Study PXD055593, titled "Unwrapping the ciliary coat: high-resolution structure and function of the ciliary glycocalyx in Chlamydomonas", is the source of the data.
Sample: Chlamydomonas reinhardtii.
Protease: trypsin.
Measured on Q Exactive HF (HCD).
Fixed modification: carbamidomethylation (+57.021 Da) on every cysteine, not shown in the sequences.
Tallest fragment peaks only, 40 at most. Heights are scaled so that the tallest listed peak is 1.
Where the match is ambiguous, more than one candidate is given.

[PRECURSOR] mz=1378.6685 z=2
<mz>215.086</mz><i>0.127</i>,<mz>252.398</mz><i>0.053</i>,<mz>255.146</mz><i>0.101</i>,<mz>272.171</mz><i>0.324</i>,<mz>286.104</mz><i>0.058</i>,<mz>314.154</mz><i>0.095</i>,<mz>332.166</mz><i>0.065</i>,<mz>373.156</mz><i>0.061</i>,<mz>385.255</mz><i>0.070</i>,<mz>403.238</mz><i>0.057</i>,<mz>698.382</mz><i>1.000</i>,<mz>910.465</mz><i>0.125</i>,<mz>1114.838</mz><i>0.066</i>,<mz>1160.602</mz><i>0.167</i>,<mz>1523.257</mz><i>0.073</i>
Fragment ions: b2-H2O (215.086); y2-NH3 (255.146); y2 (272.171); b3-H2O (314.154); b3 (332.166); y3 (385.255); y6 (698.382); y8 (910.465); y10 (1160.602)
First choice: MTVVEGWFAGQQFDHLPDPSELPR (confidence 90%)
PTMs: none | Calculated monoisotopic mass: 2755.3064 Da | Mass error: +5.8 ppm | Backbone bonds with an ion: 6 of 23 | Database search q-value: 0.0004 | Protein: Calcium-transporting ATPase (CHLRE_12g505350v5, A0A2K3D2Z5) | Position in protein: 389-412 | Species: Chlamydomonas reinhardtii | Measured neutral mass: 2755.322 Da